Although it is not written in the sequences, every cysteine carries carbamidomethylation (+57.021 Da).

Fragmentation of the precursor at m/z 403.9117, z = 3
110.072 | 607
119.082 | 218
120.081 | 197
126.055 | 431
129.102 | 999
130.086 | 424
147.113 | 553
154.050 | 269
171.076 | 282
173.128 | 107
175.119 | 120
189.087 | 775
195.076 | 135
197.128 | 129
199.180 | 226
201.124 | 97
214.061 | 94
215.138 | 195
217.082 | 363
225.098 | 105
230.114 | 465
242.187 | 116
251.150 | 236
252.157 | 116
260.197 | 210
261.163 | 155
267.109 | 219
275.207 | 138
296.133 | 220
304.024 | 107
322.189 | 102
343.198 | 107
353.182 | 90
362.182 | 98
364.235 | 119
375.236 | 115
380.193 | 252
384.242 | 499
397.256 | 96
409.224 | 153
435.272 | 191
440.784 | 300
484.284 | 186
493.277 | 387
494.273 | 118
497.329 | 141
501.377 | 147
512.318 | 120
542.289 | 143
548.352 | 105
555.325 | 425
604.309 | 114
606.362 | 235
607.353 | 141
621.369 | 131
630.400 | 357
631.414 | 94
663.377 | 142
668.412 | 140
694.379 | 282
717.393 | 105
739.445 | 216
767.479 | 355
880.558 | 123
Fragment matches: y1 (147.113), y2 (275.207), y4 (501.377), y6 (767.479), y6^2 (384.242), y7 (880.558), y7^2 (440.784), y8^2 (497.329), b2 (217.082), y1-H2O (129.102), y1-NH3 (130.086), y6-H2O^2 (375.236), a2 (189.087), int. LHE-H2O (362.182), int. ILH (364.235), int. LHE (380.193), int. EILH (493.277), imm(H) (110.072)
Plausible peptides:
1. SEILHELLKK (near certain)
Modifications: none | Calculated mass: 1208.7129 Da | Intensity explained: 44% | Bond coverage: 6 of 9 | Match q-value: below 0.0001 | Source protein: Protein translocase subunit SecA (secA, A0AAI8MM41) | Position in protein: 446-455 | Observed mass: 1208.713 Da
Further peaks fit a co-eluting peptide: TQIQALASHLK [z=3] - b2 (230.114), y2 (260.197), b3 (343.198), y3 (397.256), y5 (555.325), y6 (668.412), y7 (739.445)

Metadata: Sample species: Helicobacter cinaedi CCUG 18818 = ATCC BAA-847. Cleaved with trypsin. Spectrometer: Q Exactive HF.